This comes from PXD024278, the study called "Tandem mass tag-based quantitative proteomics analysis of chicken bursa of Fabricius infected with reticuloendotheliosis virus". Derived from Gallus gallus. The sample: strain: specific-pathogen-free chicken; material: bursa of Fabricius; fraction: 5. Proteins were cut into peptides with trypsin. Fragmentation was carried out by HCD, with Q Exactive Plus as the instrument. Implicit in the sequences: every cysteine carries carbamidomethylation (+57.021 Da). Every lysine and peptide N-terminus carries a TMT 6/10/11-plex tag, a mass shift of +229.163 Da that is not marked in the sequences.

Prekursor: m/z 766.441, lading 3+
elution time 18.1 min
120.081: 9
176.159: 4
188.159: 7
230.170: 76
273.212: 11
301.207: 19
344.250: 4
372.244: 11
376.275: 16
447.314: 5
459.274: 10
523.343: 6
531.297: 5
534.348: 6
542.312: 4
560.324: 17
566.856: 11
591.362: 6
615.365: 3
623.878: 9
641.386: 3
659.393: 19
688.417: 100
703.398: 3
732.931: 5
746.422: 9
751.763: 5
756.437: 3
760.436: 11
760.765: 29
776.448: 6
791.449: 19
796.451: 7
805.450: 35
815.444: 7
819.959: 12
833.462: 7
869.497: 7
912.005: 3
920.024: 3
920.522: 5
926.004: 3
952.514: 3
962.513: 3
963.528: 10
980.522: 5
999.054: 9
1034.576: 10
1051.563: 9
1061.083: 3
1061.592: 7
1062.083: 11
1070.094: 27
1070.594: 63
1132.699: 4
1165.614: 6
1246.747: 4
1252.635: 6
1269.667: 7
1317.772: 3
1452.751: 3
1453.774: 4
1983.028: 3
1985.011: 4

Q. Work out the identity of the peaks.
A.
mz,ion
120.08,imm(F)
230.17,whole tag
273.21,a1
301.21,b1
344.25,a2
372.24,b2
376.28,y1
447.31,y2
459.27,b3
523.34,y6²⁺
534.35,y3
542.31,b4-H2O
560.32,b4
566.86,y7²⁺
591.36,y4
615.37,y8-NH3²⁺
623.88,y8²⁺
641.39,b5-H2O
659.39,b5
688.42,y5
732.93,y10²⁺
746.42,b6
760.44,precursor-H2O³⁺
760.77,precursor-NH3³⁺
776.45,y11²⁺
796.45,b12-H2O²⁺
805.45,b12²⁺
815.44,b7-H2O
819.96,y12²⁺
833.46,b7
869.50,y13²⁺
920.02,y14²⁺
920.52,y14²⁺ iso1
926.00,b15²⁺
952.51,b16-H2O²⁺
962.51,b8-H2O
963.53,y15²⁺
980.52,b8
999.05,y16²⁺
1051.56,b9
1132.70,y7
1165.61,b10
1246.75,y8
1252.64,b11
1317.77,y9

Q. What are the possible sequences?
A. AASTVSSFANSKPGSAK (near certain)

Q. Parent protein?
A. Cullin-4B (CUL4B, A0A8V0YLW8), residues 149 to 165.

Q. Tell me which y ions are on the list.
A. y1, y2, y3, y4, y5, y6, y7, y8, y9, y10, y11, y12, y13, y14, y15 and y16.